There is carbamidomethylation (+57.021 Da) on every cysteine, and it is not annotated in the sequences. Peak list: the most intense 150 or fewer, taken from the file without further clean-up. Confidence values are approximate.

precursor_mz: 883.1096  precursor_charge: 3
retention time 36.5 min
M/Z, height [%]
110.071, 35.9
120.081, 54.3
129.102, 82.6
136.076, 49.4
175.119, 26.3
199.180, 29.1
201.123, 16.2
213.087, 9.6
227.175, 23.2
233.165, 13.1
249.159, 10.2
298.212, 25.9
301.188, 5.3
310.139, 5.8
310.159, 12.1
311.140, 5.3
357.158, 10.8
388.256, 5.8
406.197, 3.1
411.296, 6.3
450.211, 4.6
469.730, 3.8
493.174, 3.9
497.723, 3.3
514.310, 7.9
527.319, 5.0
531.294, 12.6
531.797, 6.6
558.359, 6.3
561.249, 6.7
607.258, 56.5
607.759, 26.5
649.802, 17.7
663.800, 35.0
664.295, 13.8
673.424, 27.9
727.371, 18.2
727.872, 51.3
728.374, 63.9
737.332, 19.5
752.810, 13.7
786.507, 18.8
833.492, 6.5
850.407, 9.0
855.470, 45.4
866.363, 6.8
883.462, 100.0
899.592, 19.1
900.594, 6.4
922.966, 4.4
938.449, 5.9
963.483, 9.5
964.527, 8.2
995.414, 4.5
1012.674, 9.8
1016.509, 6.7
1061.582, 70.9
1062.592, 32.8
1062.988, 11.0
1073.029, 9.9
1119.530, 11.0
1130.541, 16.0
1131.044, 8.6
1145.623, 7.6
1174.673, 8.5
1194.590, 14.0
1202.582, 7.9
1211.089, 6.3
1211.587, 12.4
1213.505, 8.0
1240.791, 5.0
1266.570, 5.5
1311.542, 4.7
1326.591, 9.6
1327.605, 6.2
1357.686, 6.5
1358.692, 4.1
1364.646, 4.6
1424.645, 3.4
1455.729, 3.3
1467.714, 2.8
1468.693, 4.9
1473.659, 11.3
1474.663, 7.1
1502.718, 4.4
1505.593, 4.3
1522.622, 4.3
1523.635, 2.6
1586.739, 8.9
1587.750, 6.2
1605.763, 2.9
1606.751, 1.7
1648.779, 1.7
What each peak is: 388.256 y_3 +IQK; 558.359 y_5 +GI; 833.492 y_7 +QF; 964.527 y_8 +M; 1061.582 y_9 +P; 531.294 y_9^2; 1174.673 y_10 +I; 938.449 b_9; 469.730 b_9^2; 1213.505 b_11 +CD; 607.258 b_11^2; 1326.591 b_12 +L; 663.800 b_12^2; 1473.659 b_13 +F; 737.332 b_13^2; 1586.739 b_14 +I; 1130.541 b_20^2; 129.102 y_1-H2O; 310.159 b_6-NH3^2; 357.158 internal PMQ; 561.249 internal PMQFG; 110.071 imm H; 120.081 imm F; 531.797 y_9^2 isotope; 607.759 b_11^2 isotope; 664.295 b_12^2 isotope; 1062.592 y_9 isotope; 1131.044 b_20^2 isotope; 1327.605 b_12 isotope; 1474.663 b_13 isotope; 1587.750 b_14 isotope
Sequence: KVEAAHCAACDLFIPMQFGIIQK
Match confidence: high
Modified residues: only the fixed ones; Theoretical neutral mass: 2646.3121 Da; Precursor error: -1.9 ppm; Backbone bonds with an ion: 9 of 22; Protein: A-kinase anchor protein 8-like (AKAP8L, Q9ULX6); Taxon: Homo sapiens

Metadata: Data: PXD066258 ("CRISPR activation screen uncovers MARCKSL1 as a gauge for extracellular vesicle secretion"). Sample: Homo sapiens. Digestion protease: trypsin. Fragmentation method: HCD.